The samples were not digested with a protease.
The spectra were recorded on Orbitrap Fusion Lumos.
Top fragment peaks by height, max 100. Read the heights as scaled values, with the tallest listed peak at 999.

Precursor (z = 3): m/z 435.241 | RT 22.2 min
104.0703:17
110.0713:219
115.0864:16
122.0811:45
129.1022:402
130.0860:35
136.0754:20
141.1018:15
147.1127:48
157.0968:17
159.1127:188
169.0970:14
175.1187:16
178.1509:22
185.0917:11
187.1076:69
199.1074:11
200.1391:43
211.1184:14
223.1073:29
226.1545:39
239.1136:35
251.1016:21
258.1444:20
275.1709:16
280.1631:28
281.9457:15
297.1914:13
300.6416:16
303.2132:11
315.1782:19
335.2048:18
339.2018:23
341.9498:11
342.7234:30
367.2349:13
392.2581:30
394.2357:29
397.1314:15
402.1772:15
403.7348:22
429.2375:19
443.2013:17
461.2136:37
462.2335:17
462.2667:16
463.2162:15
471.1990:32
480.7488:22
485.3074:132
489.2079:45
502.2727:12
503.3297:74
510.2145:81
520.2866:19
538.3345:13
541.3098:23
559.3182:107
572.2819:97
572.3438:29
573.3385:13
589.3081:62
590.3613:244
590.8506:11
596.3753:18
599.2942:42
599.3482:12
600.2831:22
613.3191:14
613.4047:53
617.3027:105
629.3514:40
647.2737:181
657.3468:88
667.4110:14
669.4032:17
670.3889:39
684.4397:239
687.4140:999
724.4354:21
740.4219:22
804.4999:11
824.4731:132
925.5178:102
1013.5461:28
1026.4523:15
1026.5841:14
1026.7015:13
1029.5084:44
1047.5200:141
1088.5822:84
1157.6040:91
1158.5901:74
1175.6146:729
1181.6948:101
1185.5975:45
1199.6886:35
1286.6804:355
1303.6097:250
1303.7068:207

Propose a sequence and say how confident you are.
KSYTHPSSLRK
Certainty: near certain

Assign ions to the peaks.
- 110.0713: H immonium
- 129.1022: y1-18
- 130.0860: y1-17
- 136.0754: Y immonium
- 147.1127: y1
- 157.0968: int PS-28
- 185.0917: int PS
- 199.1074: b2-17
- 200.1391: y3-17(2+)
- 211.1184: int TH-28
- 223.1073: int SY-28
- 239.1136: int TH
- 251.1016: int SY
- 300.6416: b5-17(2+)
- 303.2132: y2
- 335.2048: y6-18(2+)
- 402.1772: int YTH
- 403.7348: y7-18(2+)
- 429.2375: p-18(3+)
- 462.2335: b4-18
- 463.2162: b4-17
- 489.2079: int SYTH
- 503.3297: y4
- 541.3098: int PSSLR
- 573.3385: y5-17
- 589.3081: a5
- 590.3613: y5
- 599.2942: b5-18
- 617.3027: b5
- 669.4032: y6-18
- 670.3889: y6-17
- 687.4140: y6
- 824.4731: y7
- 925.5178: y8
- 1088.5822: y9
- 1157.6040: b10
- 1158.5901: y10-17
- 1175.6146: y10
- 1303.7068: p

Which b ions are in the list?
b5 and b10.